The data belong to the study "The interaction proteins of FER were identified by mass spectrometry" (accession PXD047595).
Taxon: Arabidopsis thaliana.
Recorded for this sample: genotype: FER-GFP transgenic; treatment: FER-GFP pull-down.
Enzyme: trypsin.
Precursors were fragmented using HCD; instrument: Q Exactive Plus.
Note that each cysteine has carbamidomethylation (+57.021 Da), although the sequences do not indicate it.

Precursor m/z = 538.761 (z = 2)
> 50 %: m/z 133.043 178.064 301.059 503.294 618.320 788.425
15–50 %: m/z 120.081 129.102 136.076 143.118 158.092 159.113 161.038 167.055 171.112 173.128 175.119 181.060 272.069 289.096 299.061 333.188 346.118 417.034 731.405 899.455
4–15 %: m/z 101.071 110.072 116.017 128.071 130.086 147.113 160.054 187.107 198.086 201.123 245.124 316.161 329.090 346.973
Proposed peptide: CQGLDGLASR [very strong]
Modified residues: only the fixed ones
Theoretical neutral mass: 1075.5080 Da
Cleavages seen: 6 of 9
Neutral mass: 1075.507 Da
Labelled peaks:
788.43,y8
503.29,y5
133.04,a1
618.32,y6
175.12,y1
143.12,internal-GL-CO
346.12,b3
289.10,b2
899.46,y9-NH3
171.11,internal-GL
333.19,y3
731.41,y7
272.07,b2-NH3
158.09,y1-NH3
329.09,b3-NH3
245.12,y2-NH3
101.07,immonium Q
316.16,y3-NH3